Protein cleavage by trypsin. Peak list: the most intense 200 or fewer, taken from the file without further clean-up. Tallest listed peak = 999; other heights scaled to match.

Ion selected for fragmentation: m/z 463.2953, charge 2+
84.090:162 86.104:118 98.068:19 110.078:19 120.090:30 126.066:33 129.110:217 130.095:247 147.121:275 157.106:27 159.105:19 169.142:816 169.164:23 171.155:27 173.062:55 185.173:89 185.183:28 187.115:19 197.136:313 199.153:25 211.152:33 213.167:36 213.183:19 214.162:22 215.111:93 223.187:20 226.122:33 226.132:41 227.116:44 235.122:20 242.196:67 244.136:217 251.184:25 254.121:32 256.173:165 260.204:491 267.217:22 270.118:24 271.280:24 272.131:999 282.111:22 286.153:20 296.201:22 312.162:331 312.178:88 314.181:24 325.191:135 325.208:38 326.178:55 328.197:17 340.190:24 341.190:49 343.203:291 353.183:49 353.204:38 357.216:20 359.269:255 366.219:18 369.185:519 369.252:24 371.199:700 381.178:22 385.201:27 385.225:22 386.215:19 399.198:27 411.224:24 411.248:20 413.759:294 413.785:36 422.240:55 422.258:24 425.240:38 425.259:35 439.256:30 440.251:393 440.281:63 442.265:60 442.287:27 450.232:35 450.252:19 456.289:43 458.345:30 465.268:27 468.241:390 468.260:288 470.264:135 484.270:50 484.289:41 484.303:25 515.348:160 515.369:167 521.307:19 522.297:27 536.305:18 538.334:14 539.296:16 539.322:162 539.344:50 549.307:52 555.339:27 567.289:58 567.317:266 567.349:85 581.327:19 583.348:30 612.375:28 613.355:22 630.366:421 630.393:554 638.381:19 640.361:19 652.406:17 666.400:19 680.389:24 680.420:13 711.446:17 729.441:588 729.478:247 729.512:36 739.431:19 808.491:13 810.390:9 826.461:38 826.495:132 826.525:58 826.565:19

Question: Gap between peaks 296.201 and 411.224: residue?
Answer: That is a gap of 115.023, so it matches aspartate (D) (residue mass 115.027).

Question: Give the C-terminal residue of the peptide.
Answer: Lysine, symbol K.

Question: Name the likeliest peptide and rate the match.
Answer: VPVDGVVIK
Confidence in the match: 98%
Could also be: none found

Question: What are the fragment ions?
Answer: 296.20 b3, 359.27 y3, 369.25 internal-GVVI, 411.22 b4, 413.76 y8²⁺, 440.25 a5, 450.23 b5-H2O, 468.24 b5, 515.35 y5, 539.32 a6, 549.31 b6-H2O, 567.32 b6, 612.38 y6-H2O, 613.36 y6-NH3, 630.39 y6, 711.45 y7-H2O, 729.44 y7, 808.49 y8-H2O, 826.50 y8

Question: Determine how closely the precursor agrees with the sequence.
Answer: Calculation gives m/z 463.2895, hence an error of +12.6 ppm.

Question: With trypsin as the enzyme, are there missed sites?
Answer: No missed cleavages.